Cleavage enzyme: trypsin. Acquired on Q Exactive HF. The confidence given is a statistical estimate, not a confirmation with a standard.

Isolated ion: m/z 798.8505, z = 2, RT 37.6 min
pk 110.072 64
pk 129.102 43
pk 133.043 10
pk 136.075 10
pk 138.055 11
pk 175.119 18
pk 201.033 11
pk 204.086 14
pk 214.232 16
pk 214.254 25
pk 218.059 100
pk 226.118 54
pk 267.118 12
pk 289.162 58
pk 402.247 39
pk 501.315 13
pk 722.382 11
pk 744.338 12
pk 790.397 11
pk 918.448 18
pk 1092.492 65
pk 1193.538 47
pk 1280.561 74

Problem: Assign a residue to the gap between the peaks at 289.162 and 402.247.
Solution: With a residue mass of 113.084, leucine or isoleucine (L/I) matches the gap of 113.085.

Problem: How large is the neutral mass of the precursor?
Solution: The value is 1595.686 Da, the product of (m/z − 1.00728) and 2.

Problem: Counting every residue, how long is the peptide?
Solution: 14 residues.

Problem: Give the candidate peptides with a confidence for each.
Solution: GC(cam)VSTC(pam)QEC(cam)VIGGR
Probability: 90%

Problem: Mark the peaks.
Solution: y1 +R 175.119, y3 +GG 289.162, y4 +I 402.247, y5 +V 501.315, y8 +QEC(cam) 918.448, y9 +C(pam) 1092.492, y10 +T 1193.538, y11 +S 1280.561, b2 +GC(cam) 218.059, imm C(cam) 133.043

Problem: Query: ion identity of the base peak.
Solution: m/z: 218.059 | Ion: b2 | Description: the first 2 residues (GC), charge 1+